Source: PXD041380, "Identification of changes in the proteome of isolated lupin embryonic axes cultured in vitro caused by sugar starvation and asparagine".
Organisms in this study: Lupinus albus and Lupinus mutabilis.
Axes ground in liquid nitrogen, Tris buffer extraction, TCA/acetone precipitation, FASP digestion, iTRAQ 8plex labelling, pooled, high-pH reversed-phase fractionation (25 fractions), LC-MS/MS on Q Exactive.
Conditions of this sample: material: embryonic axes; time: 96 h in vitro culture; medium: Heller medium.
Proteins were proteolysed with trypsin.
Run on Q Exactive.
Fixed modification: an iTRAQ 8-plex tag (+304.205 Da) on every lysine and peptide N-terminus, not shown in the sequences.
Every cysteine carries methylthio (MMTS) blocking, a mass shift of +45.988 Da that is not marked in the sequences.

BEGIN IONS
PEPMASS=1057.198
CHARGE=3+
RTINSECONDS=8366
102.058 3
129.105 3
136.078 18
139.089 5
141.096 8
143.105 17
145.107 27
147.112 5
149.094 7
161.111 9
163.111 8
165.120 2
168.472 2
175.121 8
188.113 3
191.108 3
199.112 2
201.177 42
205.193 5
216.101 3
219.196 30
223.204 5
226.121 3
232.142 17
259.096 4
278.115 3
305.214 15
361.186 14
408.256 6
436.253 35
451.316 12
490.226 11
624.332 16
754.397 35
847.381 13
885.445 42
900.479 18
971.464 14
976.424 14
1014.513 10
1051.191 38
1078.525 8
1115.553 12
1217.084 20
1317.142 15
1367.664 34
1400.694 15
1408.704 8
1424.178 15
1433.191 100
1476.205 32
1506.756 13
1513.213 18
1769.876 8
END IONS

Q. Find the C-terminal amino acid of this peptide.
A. Arginine, symbol R.

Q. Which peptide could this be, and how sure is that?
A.
#1 MTSIYNTIGDFDVKEEEVEEGR - 99%

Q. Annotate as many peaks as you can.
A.
mz,ion
175.121,y1
232.142,y2
361.186,y3
490.226,y4
847.381,y7
976.424,y8
1408.704,y9
754.397,y10²⁺
1769.876,y12
885.445,y12²⁺
971.464,y14²⁺
1078.525,y16²⁺
1217.084,y18²⁺
1317.142,y20²⁺
1367.664,y21²⁺
436.253,b1
624.332,b3
900.479,b5
1014.513,b6
1115.553,b7
1400.694,b10
408.256,a1
1051.191,prec-H2O³⁺
278.115,int. YN
136.078,immonium Y
305.214,tag ion

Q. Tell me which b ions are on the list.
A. b1, b3, b5, b6, b7 and b10.